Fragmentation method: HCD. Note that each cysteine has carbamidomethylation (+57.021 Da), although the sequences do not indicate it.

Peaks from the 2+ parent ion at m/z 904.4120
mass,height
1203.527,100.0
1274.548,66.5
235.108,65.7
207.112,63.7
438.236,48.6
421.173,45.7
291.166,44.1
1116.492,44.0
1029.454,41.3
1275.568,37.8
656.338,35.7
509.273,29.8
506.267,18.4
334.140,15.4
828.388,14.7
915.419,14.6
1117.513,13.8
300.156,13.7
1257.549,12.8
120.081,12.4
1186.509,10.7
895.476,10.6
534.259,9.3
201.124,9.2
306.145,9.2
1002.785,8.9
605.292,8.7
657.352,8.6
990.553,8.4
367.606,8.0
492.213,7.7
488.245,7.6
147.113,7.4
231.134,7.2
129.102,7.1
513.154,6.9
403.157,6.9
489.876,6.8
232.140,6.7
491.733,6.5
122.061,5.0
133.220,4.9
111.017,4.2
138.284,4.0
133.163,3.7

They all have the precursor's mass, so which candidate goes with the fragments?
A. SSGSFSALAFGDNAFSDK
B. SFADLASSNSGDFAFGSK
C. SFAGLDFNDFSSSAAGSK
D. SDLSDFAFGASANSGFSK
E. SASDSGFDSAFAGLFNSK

Candidate B: SFADLASSNSGDFAFGSK.

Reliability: 0.99
Peak labels: Imm-F (120.081) | y1-H2O (129.102) | y1 (147.113) | a2 (207.112) | b2 (235.108) | y3 (291.166) | internal ADL (300.156) | b3 (306.145) | internal FAD (334.140) | b4-H2O (403.157) | b4 (421.173) | y4 (438.236) | y5 (509.273) | b5 (534.259) | b6 (605.292) | y6 (656.338) | y8 (828.388) | y9 (915.419) | y10 (1029.454) | y11 (1116.492) | y12-NH3 (1186.509) | y12 (1203.527) | y13-NH3 (1257.549) | y13 (1274.548)